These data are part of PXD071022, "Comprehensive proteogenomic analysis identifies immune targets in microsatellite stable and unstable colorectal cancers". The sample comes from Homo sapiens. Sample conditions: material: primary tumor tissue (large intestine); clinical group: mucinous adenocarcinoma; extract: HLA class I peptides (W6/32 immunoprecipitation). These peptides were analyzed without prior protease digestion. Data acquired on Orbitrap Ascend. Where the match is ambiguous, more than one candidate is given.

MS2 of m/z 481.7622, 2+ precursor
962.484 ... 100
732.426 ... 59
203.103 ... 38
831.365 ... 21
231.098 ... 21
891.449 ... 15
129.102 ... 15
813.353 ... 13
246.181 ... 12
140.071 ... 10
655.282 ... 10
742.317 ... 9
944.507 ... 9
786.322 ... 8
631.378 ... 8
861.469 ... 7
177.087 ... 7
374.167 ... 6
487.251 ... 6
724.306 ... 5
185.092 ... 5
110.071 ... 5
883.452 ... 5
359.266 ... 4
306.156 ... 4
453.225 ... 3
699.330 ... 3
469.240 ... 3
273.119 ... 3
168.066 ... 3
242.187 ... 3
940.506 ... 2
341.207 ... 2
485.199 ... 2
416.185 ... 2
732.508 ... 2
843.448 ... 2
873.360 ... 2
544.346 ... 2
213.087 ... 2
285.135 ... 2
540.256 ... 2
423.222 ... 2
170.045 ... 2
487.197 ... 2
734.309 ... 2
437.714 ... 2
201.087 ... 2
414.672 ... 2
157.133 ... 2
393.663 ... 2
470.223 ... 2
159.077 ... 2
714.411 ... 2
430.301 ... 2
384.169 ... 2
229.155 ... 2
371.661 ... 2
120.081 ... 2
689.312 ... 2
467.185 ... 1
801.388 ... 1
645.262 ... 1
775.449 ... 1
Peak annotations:
m/z 203.103: a2
m/z 213.087: b2-H2O
m/z 229.155: y2-NH3
m/z 231.098: b2
m/z 246.181: y2
m/z 273.119: SNA internal
m/z 359.266: y3
m/z 374.167: TSNA internal
m/z 423.222: b8^2
m/z 430.301: y4
m/z 544.346: y5
m/z 631.378: y6
m/z 699.330: b7-H2O
m/z 714.411: y7-H2O
m/z 732.426: y7
m/z 861.469: y8
Proposed peptide: TETSNALKV
Confidence: high, 99%
Could also be: none in contention
Modifications: none
Formula: C40H71N11O16
Monoisotopic mass: 961.5080 Da
Bond coverage: 8 of 8
Source protein: Cell division cycle-associated protein 2 (CDCA2, Q69YH5)
Species: Homo sapiens
Stretches of unproven order: none
Looks chimeric with: MPAHFSDSA (2+), giving y2 177.087, y7 734.309, b7 786.322, y8 831.365, b8 873.360